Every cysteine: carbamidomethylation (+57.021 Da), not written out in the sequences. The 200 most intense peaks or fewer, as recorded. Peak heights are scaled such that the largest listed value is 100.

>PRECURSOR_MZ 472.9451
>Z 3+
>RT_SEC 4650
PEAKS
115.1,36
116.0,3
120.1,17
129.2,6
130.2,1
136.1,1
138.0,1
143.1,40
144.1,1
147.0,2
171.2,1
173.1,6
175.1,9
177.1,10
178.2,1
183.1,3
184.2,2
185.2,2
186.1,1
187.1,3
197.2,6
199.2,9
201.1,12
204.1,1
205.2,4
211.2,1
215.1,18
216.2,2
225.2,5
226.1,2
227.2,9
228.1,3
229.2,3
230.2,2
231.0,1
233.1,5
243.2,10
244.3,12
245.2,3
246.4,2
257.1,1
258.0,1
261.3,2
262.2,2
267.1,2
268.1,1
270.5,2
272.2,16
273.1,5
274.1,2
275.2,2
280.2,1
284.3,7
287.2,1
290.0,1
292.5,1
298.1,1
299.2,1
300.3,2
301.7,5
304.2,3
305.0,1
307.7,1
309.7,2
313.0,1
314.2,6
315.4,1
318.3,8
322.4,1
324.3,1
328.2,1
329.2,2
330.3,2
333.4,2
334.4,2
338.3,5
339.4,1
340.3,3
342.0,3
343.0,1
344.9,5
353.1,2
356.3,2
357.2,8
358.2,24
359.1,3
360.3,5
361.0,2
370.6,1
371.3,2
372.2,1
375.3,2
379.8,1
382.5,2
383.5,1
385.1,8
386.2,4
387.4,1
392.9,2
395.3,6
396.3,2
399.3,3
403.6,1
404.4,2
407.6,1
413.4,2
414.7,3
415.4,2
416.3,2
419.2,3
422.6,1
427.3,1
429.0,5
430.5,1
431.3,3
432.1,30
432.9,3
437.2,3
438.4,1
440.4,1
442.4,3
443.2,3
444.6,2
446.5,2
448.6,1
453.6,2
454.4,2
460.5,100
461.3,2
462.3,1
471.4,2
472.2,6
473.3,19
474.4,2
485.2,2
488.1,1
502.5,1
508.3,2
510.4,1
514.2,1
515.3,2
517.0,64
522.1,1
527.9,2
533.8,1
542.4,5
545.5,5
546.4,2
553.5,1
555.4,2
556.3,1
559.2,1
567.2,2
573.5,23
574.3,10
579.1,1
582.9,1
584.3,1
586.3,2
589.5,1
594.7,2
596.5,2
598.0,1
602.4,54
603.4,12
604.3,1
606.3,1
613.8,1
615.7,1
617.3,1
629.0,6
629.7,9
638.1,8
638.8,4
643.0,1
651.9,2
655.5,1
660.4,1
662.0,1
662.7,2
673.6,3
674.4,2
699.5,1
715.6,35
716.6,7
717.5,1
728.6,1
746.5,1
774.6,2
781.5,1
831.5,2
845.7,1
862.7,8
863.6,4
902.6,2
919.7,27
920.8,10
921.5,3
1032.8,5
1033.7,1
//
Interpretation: AAELLGFLGLKER - confident, 99%
Mods: none
Monoisotopic mass: 1415.8136 Da
Observed mass: 1415.813 Da
Order not shown by the fragments: L10-K11
Ions assigned:
- 175.1: y1 +R
- 304.2: y2 +E
- 545.5: y4 +LK
- 602.4: y5 +G
- 715.6: y6 +L
- 358.2: y6++
- 862.7: y7 +F
- 919.7: y8 +G
- 460.5: y8++
- 517.0: y9++ +L
- 573.5: y10++ +L
- 638.1: y11++ +E
- 673.6: y12++ +A
- 143.1: b2 +AA
- 272.2: b3 +E
- 385.1: b4 +L
- 115.1: a2
- 244.3: a3
- 432.1: y7++ or y3
- 120.1: Imm-F
- 546.4: y4 iso1
- 603.4: y5 iso1
- 716.6: y6 iso1
- 863.6: y7 iso1
- 920.8: y8 iso1

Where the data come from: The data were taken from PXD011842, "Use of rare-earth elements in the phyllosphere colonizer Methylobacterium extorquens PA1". Sample origin: Methylorubrum extorquens PA1. Recorded for this sample: strain: PA1; material: bacterial cells. The protease here was trypsin. Instrument: Orbitrap Fusion (fragmentation by HCD). Low-resolution MS/MS; allow 0.5 m/z on fragment masses.